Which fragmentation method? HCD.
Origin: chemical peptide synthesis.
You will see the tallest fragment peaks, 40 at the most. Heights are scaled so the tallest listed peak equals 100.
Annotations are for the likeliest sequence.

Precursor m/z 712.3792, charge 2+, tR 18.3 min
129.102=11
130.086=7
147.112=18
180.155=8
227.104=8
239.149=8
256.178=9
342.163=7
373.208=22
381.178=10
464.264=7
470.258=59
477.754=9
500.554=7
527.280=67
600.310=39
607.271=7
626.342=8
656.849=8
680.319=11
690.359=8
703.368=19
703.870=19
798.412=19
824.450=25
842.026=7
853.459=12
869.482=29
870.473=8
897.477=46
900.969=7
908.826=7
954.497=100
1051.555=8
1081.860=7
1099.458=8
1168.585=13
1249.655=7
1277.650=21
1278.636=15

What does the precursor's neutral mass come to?
It comes to 1422.744 Da, via (m/z − 1.00728) × 2.

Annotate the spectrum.
  954.50 b9
  527.28 y5
  470.26 y4
  897.48 b8
  600.31 b5
  869.48 a8
  824.45 y8
  373.21 y3
  1277.65 b12
  703.87 precursor-17^2
  703.37 precursor-18^2
  798.41 b7
  147.11 y1
  1168.59 y11
  129.10 y1-18
  381.18 internal GPPE
  477.75 b9^2
  256.18 b2
  239.15 b2-17
  1051.56 b10
  626.34 y6
  227.10 internal EP
  130.09 y1-17
  1249.66 a12

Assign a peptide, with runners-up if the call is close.
VRSQEPTVGPPEK
Reliability: firm
Next best: -